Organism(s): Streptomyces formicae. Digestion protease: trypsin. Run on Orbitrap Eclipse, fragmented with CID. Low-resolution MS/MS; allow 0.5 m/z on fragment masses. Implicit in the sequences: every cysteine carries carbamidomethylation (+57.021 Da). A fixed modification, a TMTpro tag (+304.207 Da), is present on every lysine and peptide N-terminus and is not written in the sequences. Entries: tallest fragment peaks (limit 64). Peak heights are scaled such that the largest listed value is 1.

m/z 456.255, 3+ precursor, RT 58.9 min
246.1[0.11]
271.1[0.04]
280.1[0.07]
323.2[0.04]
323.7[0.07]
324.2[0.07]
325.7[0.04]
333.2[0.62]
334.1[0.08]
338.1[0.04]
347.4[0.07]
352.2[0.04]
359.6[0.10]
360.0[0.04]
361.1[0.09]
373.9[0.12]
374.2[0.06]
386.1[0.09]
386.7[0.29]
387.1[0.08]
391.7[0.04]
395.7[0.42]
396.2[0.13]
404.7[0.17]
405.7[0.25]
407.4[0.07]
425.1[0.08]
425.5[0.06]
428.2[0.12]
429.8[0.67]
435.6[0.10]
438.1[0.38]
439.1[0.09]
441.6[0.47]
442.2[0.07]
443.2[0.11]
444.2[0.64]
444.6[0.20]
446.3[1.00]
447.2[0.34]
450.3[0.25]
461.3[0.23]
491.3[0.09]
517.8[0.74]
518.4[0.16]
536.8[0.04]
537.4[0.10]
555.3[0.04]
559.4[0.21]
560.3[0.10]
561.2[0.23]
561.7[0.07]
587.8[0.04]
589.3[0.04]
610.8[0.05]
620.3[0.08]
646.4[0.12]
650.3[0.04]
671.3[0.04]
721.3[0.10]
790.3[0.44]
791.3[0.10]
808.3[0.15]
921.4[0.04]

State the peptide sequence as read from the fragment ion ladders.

For precursor m/z 456.255 and charge 3+: neutral mass 1365.743 Da.

y series (read from the C-terminus; start 19.018, water plus a proton):
y2 246.1: +227.1 = possibly A + R, or L/I + N, or Q + V (order not shown)
y3 333.2: +87.1 = S
y4 446.3: +113.1 = L/I
y5 559.4: +113.1 = L/I
y6 646.4: +87.0 = S
Subtracting the last y ion from MH+: 720.4 = residues not identified by this step

b series, reading in from the N-terminus, initial value a proton (1.007):
b? 491.3: +490.3 = possibly W, or A + D, or E + G, or S + V, after taking off the terminal +304.21 (order not shown)
b? 620.3: +129.0 = E
b? 721.3: +101.0 = T
b? 808.3: +87.0 = S
b? 921.4: +113.1 = L/I

Together the steps give [490.3]ETSLLS[227.1], with each open stretch written as its mass. L = Leu or Ile.

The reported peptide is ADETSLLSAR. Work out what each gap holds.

490.3: [+304.2071]-AD, 490.271 by calculation
227.1: AR, 227.138 by calculation
The whole peptide comes to 1365.742 Da, against 1365.743 measured.

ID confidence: 99%
Marked peaks:
246.1 y2
333.2 y3
446.3 y4
559.4 y5
646.4 y6
323.7 y6^2+
374.2 y7^2+
491.3 b2
620.3 b3
721.3 b4
808.3 b5
404.7 b5^2+
921.4 b6
461.3 b6^2+
517.8 b7^2+
561.2 b8^2+
428.2 y4-H2O
395.7 b5-H2O^2+
587.8 b9-H2O^2+
450.3 prec-H2O^3+
447.2 y4 iso1
560.3 y5 iso1